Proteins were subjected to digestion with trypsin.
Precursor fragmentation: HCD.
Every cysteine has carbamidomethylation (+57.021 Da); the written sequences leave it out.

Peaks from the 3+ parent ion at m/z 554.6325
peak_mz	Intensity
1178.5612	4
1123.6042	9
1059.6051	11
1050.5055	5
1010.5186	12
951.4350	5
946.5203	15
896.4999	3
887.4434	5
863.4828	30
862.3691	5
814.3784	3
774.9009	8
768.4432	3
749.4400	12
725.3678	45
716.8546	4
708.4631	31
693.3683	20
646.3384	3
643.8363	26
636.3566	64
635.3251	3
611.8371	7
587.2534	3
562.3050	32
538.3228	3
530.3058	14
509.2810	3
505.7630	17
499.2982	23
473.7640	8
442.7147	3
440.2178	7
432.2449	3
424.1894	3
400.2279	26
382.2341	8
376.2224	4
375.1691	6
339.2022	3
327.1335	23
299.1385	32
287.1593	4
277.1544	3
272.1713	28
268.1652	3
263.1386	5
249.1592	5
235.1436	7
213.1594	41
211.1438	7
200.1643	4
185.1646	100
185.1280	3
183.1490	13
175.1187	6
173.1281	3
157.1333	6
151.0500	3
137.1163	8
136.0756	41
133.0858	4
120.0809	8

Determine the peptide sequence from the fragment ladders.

Taking the precursor at m/z 554.6325 with its charge of 3+, we get a neutral mass of 1660.876 Da.

y series, read from the C-terminus, beginning at water plus a proton (19.018):
y1 175.1187: +156.1009 = R
y2 272.1713: +97.0526 = P
y3 400.2279: +128.0566 = Q
y4 499.2982: +99.0703 = V
y5 636.3566: +137.0584 = H
y6 749.4400: +113.0834 = L/I
y7 863.4828: +114.0428 = N
y8 1010.5186: +147.0358 = M(+15.99)
y9 1123.6042: +113.0856 = L/I
How far from the last y ion to MH+? 538.28 = unidentified residues

We read the b series from the N-terminus, starting from a proton (1.007):
b2 213.1594: +212.1521 = a mass that would fit L/I + V
b3 376.2224: +163.0630 = Y

From b 376.2224, y 1123.6042 and the neutral mass: 163.06 = Y

From these steps alone: <212.1521>YYLM[Oxidation]NLHVQPR. L stands for leucine or isoleucine, which have the same mass.

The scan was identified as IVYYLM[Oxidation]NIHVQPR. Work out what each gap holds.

212.1521 = IV (calculated 212.152)
Whole peptide: calculated 1660.876 Da, measured 1660.876.

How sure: very strong
Annotated peaks: 175.12: y1, 272.17: y2, 400.23: y3, 499.30: y4, 636.36: y5, 749.44: y6, 863.48: y7, 432.24: y7 2+, 1010.52: y8, 505.76: y8 2+, 1123.60: y9, 562.31: y9 2+, 643.84: y10 2+, 725.37: y11 2+, 774.90: y12 2+, 213.16: b2, 376.22: b3, 946.52: y8-CH4SO, 473.76: y8-CH4SO 2+, 1059.61: y9-CH4SO, 530.31: y9-CH4SO 2+, 611.84: y10-CH4SO 2+, 635.33: y10-NH3 2+, 693.37: y11-CH4SO 2+, 716.85: y11-NH3 2+, 185.16: a2, 235.14: int(VY-CO), 249.16: int(YL-CO), 263.14: int(VY), 277.15: int(YL), 299.14: int(YY-CO), 327.13: int(YY), 375.17: int(LM[Oxidation]N), 424.19: int(YLM[Oxidation]), 440.22: int(YYL), 587.25: int(YYLM[Oxidation]), 136.08: imm. Y